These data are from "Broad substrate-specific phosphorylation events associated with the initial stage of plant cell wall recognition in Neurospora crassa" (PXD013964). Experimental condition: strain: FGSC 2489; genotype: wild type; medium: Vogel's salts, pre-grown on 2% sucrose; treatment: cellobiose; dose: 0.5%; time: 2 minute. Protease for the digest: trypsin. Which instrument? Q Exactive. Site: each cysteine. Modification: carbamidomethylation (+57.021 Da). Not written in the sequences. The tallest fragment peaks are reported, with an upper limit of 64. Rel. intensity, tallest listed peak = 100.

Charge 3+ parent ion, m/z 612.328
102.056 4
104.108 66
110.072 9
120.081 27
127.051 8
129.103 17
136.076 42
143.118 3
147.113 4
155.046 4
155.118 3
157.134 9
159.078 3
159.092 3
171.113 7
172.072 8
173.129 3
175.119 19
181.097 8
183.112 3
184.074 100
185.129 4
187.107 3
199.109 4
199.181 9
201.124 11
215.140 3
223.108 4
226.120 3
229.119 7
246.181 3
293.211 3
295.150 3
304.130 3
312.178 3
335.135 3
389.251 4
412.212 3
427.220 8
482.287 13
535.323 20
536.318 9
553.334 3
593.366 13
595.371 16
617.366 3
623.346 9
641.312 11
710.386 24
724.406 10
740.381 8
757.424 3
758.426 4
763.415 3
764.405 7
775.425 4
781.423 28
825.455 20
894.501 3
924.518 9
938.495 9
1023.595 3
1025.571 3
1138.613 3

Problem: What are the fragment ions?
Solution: 175.119 is y1 +R, 312.178 is y2 +H, 482.287 is y4 +GL, 595.371 is y5 +L, 724.406 is y6 +E, 825.455 is y7 +T, 924.518 is y8 +V, 1023.595 is y9 +V, 1138.613 is y10 +D, 172.072 is b2 +GN, 295.150 is y2-NH3, 775.425 is y14-NH3++, 155.046 is b2-NH3, 102.056 is imm. E, 110.072 is imm. H

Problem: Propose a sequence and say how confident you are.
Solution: GNPTVEVDVVTELGLHR
P(correct): 99%